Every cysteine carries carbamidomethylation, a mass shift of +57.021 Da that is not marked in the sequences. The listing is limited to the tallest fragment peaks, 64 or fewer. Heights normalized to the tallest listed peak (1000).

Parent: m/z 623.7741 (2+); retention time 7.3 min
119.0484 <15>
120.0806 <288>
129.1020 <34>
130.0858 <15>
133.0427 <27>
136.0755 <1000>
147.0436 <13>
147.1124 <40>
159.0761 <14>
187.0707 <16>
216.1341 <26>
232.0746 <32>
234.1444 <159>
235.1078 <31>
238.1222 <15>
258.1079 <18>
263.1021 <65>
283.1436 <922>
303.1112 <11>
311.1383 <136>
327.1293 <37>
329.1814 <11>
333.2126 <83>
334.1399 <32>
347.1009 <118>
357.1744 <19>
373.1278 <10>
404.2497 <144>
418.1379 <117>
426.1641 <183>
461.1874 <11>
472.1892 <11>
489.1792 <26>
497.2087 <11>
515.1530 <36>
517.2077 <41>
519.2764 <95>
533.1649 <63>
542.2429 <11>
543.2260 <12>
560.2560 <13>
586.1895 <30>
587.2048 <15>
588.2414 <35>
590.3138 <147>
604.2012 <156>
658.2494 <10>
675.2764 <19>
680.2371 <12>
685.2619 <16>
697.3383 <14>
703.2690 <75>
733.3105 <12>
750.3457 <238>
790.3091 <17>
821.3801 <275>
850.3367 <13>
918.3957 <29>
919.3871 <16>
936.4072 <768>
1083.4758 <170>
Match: YFDACADAVSK - confident
Monoisotopic mass: 1245.5336 Da
Precursor mass error: +0.0 ppm
Intensity explained: 88%
Backbone bonds with an ion: 10 of 10
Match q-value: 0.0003
Observed mass: 1245.534 Da
Order not shown by the fragments: none
Peaks accounted for: 136.0755 [immonium Y], 283.1436 [a2], 936.4072 [y9], 120.0806 [immonium F], 821.3801 [y8], 750.3457 [y7], 426.1641 [b3], 1083.4758 [y10], 234.1444 [y2], 590.3138 [y6], 404.2497 [y4], 311.1383 [b2], 347.1009 [int(DAC)], 418.1379 [int(DACA)], 519.2764 [y5], 333.2126 [y3], 263.1021 [int(FD)], 147.1124 [y1], 129.1020 [y1-H2O], 334.1399 [int(FDA)], 232.0746 [int(AC)], 235.1078 [int(FD-CO)], 918.3957 [y9-H2O], 133.0427 [immonium C(cam)], 216.1341 [y2-H2O], 357.1744 [int(ADAV)], 258.1079 [int(ADA)], 187.0707 [int(DA)], 919.3871 [y9-NH3], 130.0858 [y1-NH3], 159.0761 [int(DA-CO)], 733.3105 [y7-NH3], 542.2429 [y10++], 303.1112 [int(ACA)]

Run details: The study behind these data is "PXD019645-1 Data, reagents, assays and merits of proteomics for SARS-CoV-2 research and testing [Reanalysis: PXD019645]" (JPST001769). Protease used: trypsin. The spectra were recorded on Orbitrap Fusion Lumos.